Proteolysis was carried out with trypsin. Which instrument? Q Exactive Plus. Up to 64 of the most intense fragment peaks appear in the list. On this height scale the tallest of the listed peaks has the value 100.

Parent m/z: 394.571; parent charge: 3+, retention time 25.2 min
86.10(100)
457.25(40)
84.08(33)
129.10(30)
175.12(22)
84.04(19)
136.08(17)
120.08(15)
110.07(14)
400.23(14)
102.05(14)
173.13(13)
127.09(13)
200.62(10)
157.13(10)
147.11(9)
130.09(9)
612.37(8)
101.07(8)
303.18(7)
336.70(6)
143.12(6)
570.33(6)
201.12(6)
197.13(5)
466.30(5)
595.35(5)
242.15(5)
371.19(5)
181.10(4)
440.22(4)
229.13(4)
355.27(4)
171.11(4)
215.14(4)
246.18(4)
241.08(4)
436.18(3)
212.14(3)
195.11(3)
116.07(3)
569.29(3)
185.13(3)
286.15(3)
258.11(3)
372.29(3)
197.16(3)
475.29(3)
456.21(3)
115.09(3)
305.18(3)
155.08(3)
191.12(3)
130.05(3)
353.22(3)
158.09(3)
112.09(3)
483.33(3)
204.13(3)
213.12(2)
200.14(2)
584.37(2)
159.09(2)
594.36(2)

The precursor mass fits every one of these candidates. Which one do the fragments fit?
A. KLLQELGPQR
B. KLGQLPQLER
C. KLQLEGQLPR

It is A, KLLQELGPQR.

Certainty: 0.99
Explained peaks: 84.04 (immonium E-H2O), 84.08 (immonium K-NH3), 86.10 (immonium L/I), 101.07 (immonium Q), 102.05 (immonium E), 112.09 (immonium R-NH3), 127.09 (internal-GP-CO), 143.12 (internal-LG-CO), 155.08 (internal-GP), 158.09 (y1-NH3), 171.11 (internal-LG), 175.12 (y1), 200.62 (y3++), 201.12 (y3++ M+1), 229.13 (y4++), 242.15 (internal-LQ), 258.11 (internal-QE), 286.15 (y2-NH3), 303.18 (y2), 355.27 (b3), 371.19 (internal-LQE), 400.23 (y3), 440.22 (y4-NH3), 457.25 (y4), 466.30 (b4-NH3), 483.33 (b4), 570.33 (y5), 584.37 (a5), 594.36 (b5-H2O), 595.35 (b5-NH3), 612.37 (b5)